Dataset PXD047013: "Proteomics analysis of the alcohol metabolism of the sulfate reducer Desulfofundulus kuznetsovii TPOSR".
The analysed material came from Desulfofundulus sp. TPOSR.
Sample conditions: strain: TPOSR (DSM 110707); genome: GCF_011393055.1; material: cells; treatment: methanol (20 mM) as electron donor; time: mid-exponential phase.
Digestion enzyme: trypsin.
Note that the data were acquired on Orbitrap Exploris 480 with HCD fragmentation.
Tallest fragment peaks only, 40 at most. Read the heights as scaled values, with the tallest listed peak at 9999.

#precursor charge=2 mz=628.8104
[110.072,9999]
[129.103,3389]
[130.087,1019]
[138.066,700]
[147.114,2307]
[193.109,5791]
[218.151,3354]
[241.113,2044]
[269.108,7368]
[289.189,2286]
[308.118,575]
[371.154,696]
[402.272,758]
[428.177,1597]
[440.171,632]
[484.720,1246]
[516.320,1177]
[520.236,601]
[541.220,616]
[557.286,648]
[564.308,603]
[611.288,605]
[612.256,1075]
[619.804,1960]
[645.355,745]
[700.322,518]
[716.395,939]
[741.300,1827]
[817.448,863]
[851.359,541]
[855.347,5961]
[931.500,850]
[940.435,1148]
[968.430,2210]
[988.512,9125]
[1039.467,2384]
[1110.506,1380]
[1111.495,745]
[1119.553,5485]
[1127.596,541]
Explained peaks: 147.114 is y1 +K, 218.151 is y2 +A, 289.189 is y3 +A, 402.272 is y4 +I, 516.320 is y5 +N, 645.355 is y6 +E, 716.395 is y7 +A, 817.448 is y8 +T, 931.500 is y9 +N, 988.512 is y10 +G, 1119.553 is y11 +M, 269.108 is b2 +HM, 440.171 is b4 +GN, 541.220 is b5 +T, 612.256 is b6 +A, 741.300 is b7 +E, 371.154 is b7(2+), 855.347 is b8 +N, 428.177 is b8(2+), 968.430 is b9 +I, 484.720 is b9(2+), 1039.467 is b10 +A, 520.236 is b10(2+), 1110.506 is b11 +A, 129.103 is y1-H2O, 130.087 is y1-NH3, 308.118 is b3-H2O, 241.113 is a2, 940.435 is a9, 619.804 is precursor-H2O(2+), 110.072 is Imm-H
Suggested sequence: HMGNTAENIAAK
Match probability: 99%
Modified residues: none | Intensity explained: 88% | Bonds covered: 11 of 11 | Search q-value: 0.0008 | Protein match: Acetyl-CoA acetyltransferase (SAMN02745219_02855, A0A1M6KEG7) | Precursor neutral mass: 1255.606 Da | Peptide ends: one end was not made by the enzyme | Order taken from the database: none